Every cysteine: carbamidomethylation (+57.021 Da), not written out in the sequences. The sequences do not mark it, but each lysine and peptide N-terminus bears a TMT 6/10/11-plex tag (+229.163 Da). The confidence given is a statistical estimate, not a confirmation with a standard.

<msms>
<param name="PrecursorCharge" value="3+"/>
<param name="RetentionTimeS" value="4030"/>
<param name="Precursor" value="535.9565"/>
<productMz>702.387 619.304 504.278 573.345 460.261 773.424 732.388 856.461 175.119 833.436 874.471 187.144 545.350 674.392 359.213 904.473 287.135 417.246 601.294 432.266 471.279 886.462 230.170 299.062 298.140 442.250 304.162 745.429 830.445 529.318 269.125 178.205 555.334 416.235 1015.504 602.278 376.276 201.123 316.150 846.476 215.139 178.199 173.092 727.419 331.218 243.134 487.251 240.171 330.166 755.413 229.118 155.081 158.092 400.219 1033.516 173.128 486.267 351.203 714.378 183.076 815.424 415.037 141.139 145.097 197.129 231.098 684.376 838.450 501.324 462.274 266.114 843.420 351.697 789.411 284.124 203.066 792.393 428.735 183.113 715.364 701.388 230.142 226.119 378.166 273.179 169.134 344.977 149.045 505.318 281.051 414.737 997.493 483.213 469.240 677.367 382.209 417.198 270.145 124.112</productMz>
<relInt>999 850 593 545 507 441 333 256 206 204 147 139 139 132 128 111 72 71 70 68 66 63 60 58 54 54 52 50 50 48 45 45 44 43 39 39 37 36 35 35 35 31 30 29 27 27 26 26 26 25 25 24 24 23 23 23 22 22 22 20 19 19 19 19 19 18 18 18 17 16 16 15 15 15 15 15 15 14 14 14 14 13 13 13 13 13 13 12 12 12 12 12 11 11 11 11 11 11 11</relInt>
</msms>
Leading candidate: ETLEATLDSLER - 0.99
Modifications: only the fixed ones | Backbone bonds with an ion: 11 of 11 | Species: Mus musculus | Neutral mass: 1604.848 Da | Order taken from the database: none
Annotated peaks: b4 (702.387), y5 (619.304), y4 (504.278), b3 (573.345), b2 (460.261), b5 (773.424), y6 (732.388), b6-H2O (856.461), y1 (175.119), y7 (833.436), b6 (874.471), int TL-CO (187.144), a3 (545.350), a4 (674.392), b1 (359.213), y8 (904.473), y2-NH3 (287.135), y3 (417.246), y5-H2O (601.294), a2 (432.266), y8-H2O (886.462), tag ion (230.170), int LDS-H2O (298.140), b2-H2O (442.250), y2 (304.162), a5 (745.429), b3-H2O (555.334), y9-H2O (1015.504), y5-NH3 (602.278), int SL (201.123), int LDS (316.150), a6 (846.476), int TL (215.139), int AT (173.092), a1 (331.218), int LE (243.134), y4-NH3 (487.251), int TLD (330.166), b5-H2O (755.413), int LD (229.118), int AT-H2O (155.081), y1-NH3 (158.092), y3-NH3 (400.219), y9 (1033.516), int SL-CO (173.128), y4-H2O (486.267), y6-H2O (714.378), y7-H2O (815.424), int AT-CO (145.097), int TL-H2O (197.129), b4-H2O (684.376), int DS (203.066), int SL-H2O (183.113), y6-NH3 (715.364), int TLDS (417.198)

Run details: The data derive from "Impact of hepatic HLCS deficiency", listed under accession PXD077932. Biological source: Mus musculus. Sample details: run type: fraction series; material: liver; genotype: Hlcs floxed; time: 24 h fasted; tmt mix: eGFP-injected control and iCre-injected Hlcs liver knockout; fraction: 20. Protease for the digest: trypsin. Tandem mass spectra were obtained on Orbitrap Fusion Lumos by means of HCD fragmentation.